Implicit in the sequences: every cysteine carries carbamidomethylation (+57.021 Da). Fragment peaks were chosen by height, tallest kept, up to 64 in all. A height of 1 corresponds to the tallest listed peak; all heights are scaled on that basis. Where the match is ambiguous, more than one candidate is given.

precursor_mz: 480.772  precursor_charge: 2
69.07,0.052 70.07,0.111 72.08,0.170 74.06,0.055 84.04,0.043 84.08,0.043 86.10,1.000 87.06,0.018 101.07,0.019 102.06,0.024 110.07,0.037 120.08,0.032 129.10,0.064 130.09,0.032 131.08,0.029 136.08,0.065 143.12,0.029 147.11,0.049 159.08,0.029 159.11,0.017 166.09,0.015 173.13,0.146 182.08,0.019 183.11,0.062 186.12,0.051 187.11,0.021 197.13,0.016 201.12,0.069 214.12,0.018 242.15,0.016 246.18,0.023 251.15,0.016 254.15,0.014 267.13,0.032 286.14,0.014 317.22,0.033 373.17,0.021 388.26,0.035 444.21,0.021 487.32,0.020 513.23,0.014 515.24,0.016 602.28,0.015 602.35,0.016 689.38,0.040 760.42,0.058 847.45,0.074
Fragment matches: 147.11: y1; 246.18: y2; 317.22: y3; 388.26: y4; 487.32: y5; 602.35: y6; 689.38: y7; 760.42: y8; 847.45: y9; 201.12: b2; 129.10: y1-H2O; 130.09: y1-NH3; 183.11: b2-H2O; 254.15: b3-H2O; 173.13: a2; 131.08: internal-SA-CO; 159.08: internal-SA; 242.15: internal-VAA; 286.14: internal-DVA; 373.17: internal-ASDV; 72.08: imm. V; 84.08: imm. K-NH3; 86.10: imm. L/I
Candidate: ISASDVAAVK (confidence 0.99)
Modifications: none
Molecular formula: C41H73N11O15
Backbone bonds with an ion: 9 of 9
Protein's organism: Danio rerio
Observed mass: 959.529 Da
Order not shown by the fragments: none

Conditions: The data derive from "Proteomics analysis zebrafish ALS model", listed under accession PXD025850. Source organism: Danio rerio. Conditions of this sample: material: whole larvae; time: 6 days post fertilization. Proteins were proteolysed with trypsin. For these measurements the instrument was Q Exactive.